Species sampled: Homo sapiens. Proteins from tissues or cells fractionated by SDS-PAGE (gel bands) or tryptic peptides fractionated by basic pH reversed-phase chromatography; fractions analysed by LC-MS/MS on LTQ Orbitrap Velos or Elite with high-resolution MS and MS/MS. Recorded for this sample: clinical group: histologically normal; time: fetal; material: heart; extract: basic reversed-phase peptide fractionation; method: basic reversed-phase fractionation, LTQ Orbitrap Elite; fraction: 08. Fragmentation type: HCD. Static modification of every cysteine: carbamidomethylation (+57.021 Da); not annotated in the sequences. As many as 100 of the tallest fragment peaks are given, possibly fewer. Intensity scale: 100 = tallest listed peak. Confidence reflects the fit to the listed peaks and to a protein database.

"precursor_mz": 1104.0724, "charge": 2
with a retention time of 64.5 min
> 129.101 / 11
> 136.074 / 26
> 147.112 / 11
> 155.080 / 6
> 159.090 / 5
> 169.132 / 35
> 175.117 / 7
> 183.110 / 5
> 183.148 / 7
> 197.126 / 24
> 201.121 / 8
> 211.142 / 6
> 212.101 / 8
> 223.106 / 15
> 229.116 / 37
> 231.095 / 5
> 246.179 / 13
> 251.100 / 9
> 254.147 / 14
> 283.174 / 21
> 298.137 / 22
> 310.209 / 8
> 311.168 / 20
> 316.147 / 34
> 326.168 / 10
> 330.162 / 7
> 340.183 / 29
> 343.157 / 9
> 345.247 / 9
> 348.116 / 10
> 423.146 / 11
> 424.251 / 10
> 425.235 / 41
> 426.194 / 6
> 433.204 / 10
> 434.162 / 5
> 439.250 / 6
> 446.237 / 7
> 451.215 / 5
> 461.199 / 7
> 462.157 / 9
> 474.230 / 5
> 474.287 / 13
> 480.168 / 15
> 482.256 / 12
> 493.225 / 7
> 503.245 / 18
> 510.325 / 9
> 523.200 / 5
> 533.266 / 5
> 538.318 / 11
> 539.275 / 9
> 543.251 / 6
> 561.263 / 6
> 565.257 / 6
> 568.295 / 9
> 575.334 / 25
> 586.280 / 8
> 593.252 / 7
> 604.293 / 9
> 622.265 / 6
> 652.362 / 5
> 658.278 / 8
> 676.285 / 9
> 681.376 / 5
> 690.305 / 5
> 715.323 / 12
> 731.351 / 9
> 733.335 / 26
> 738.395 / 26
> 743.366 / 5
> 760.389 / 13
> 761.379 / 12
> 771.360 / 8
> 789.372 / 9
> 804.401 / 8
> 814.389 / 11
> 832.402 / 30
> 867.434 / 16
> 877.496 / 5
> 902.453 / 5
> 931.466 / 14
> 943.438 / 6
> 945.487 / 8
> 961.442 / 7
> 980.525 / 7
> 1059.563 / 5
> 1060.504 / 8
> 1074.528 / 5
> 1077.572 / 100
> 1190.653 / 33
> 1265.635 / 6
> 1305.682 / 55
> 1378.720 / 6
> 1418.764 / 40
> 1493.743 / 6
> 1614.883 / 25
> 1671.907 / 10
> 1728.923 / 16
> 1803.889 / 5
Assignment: IDSYGGPVIDLPLEYTEVVK
Est. probability: 99%
Not ruled out: n/a
Elemental formula: C102H159N21O33 | Calculated mass: 2206.1409 Da | Bond coverage: 18 of 19 | Source protein: Titin (TTN, Q8WZ42) | Taxon: Homo sapiens | Observed mass: 2206.130 Da | Order not shown by the fragments: I1-D2
Labelled peaks: [(1077.572, "y9+"), (1305.682, "y11+"), (425.235, "internal-PVID"), (1418.764, "y12+"), (229.116, "b2+"), (169.132, "internal-PV-CO"), (316.147, "b3+"), (1190.653, "y10+"), (340.183, "internal-PLE"), (738.395, "y6+"), (733.335, "internal-PLEYTE"), (136.074, "immonium Y"), (1614.883, "y14+"), (575.334, "y5+"), (197.126, "internal-PV"), (298.137, "b3-H2O+"), (311.168, "internal-GGPV"), (503.245, "internal-PLEY"), (1728.923, "y16+"), (867.434, "y7+"), (223.106, "internal-SY-CO"), (254.147, "internal-GPV"), (246.179, "y2+"), (474.287, "y4+"), (761.379, "a8+"), (538.318, "internal-PVIDL"), (423.146, "internal-DSYG"), (147.112, "y1+"), (129.101, "y1-H2O+"), (1671.907, "y15+"), (326.168, "internal-DLP"), (604.293, "internal-PLEYT"), (345.247, "y3+"), (789.372, "b8+"), (251.100, "internal-SY"), (201.121, "a2+"), (212.101, "internal-GGP"), (771.360, "b8-H2O+"), (310.209, "internal-PVI"), (183.148, "internal-LP-CO"), (461.199, "b4-H2O+"), (980.525, "y8+"), (593.252, "b6+"), (493.225, "internal-YTEV"), (330.162, "internal-TEV"), (439.250, "internal-IDLP"), (155.080, "internal-GP"), (211.142, "internal-LP"), (565.257, "a6+"), (523.200, "internal-EYTE"), (1059.563, "y9-H2O+"), (231.095, "internal-TE"), (690.305, "b7+"), (902.453, "b9+")]